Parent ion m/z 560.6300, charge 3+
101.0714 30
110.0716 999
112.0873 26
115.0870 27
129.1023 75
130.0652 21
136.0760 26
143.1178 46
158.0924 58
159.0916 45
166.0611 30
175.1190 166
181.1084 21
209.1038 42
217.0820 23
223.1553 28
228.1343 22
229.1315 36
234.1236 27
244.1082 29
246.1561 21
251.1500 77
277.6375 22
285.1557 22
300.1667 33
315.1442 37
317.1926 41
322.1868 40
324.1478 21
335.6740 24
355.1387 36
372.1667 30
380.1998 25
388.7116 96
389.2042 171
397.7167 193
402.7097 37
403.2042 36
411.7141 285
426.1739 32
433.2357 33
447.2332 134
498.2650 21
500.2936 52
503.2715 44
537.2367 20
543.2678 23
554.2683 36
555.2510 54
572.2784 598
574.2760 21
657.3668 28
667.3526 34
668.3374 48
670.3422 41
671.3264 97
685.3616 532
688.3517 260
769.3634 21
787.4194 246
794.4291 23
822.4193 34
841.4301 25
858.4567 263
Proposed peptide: QTRADLHAVQGWAAR, 99%
Modified residues: none
Molecular formula: C72H114N26O21
Mass error: +1.8 ppm
Explained intensity: 82%
Neutral mass: 1678.868 Da
Annotated peaks:
mz,ion
101.0714,a1
110.0716,immonium H
112.0873,immonium R-17
158.0924,y1-17
159.0916,immonium W
175.1190,y1
181.1084,HA-28 internal
209.1038,HA internal
223.1553,LH-28 internal
228.1343,VQ internal
229.1315,b4^2
244.1082,GW internal
246.1561,y2
251.1500,LH internal
277.6375,b5-18^2
285.1557,VQG internal
300.1667,y3-17
315.1442,GWA internal
317.1926,y3
322.1868,LHA internal
372.1667,QGW internal
402.7097,b7-18^2
403.2042,b7-17^2
411.7141,b7^2
447.2332,b8^2
498.2650,y9^2
503.2715,y4
543.2678,y5-17
554.2683,b5-18
555.2510,b5-17
572.2784,b5
657.3668,a6
667.3526,b6-18
668.3374,b6-17
671.3264,y6-17
685.3616,b6
688.3517,y6
787.4194,y7
794.4291,a7
822.4193,b7
841.4301,y8-17
858.4567,y8

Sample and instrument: Source organism: Homo sapiens. Primary human umbilical vein endothelial cells (HUVECs) were inflammatory stimulated, and their secretome was profiled by shotgun proteomics to find induced cytokines and chemokines. These candidates were then used to build a targeted MRM assay. This dataset holds the shotgun runs of supernatants from interleukin-1 beta stimulated cells. The sample: strain: HUVEC (primary human umbilical vein endothelial cells); material: cell culture supernatant (secretome); treatment: interleukin-1 beta; method: shotgun LC-MS/MS, Q Exactive. Digestion protease: trypsin. Fragmentation mode: HCD.